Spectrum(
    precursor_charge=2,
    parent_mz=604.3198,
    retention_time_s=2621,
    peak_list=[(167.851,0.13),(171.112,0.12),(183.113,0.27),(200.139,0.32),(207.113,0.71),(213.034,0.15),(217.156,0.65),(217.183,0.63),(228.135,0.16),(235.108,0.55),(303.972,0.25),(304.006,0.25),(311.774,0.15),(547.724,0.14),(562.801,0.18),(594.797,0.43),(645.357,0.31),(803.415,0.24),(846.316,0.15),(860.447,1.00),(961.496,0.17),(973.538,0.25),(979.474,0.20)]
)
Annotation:
171.112 internal IG
200.139 y2-18
207.113 a2
235.108 b2
645.357 y7
860.447 y10
973.538 y11
Top hit: AYIGSAGADALAK - high
Chemical formula: C53H86N14O18 | Precursor error: +0.5 ppm | Explained intensity: 44% | Backbone bonds with an ion: 3 of 12 | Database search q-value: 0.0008 | Protein's organism: Danio rerio | Observed mass: 1206.625 Da | Residues whose order the peaks leave open: A1-Y2, G4-A6, G7-K13

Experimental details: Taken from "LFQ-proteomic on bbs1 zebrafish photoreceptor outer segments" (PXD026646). The sample analysed here came from Danio rerio. The sample: material: photoreceptor outer segments (retina); genotype: bbs1 knockout; time: adult, 5 months; extract: sucrose gradient enriched outer segments. Peptides were generated by digestion with trypsin. Acquired on Q Exactive HF with HCD.